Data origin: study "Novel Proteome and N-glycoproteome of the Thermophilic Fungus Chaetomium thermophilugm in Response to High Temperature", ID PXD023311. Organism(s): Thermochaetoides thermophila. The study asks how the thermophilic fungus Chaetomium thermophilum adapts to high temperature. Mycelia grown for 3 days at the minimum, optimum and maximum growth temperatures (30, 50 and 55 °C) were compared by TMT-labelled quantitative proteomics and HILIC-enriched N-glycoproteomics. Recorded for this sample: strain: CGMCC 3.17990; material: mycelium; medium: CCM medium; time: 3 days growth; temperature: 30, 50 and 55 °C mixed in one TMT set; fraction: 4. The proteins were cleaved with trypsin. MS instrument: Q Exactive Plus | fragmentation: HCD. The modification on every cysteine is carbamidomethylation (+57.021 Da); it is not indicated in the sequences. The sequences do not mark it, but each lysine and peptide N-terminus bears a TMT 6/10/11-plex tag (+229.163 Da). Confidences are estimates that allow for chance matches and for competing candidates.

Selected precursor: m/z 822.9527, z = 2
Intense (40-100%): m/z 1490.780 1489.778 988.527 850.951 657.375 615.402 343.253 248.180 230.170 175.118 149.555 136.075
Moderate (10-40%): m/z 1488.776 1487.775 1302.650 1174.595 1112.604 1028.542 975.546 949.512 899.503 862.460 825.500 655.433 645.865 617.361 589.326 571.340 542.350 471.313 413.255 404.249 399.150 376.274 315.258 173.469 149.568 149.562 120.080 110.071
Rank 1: IQADLEESLLER
Assignment confidence: 0.99
PTMs: only the fixed ones; Formula: C68[13C]4H122N17[15N]O25; Calculated monoisotopic mass: 1643.8933 Da; Precursor mass error: -1.5 ppm; Explained intensity: 36%; Bond coverage: 7 of 11; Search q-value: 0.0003; Taxon: Chaetomium thermophilum; Precursor neutral mass: 1643.891 Da; Residues the ladder does not order: L5-E6, S8-E11
Peak labels:
y1 175.118
y5 617.361
y8 988.527
y10 1174.595
y11 1302.650
b1 343.253
b2 471.313
b3 542.350
b4 657.375
b6 899.503
b7 1028.542
a1 315.258
tag ion 230.170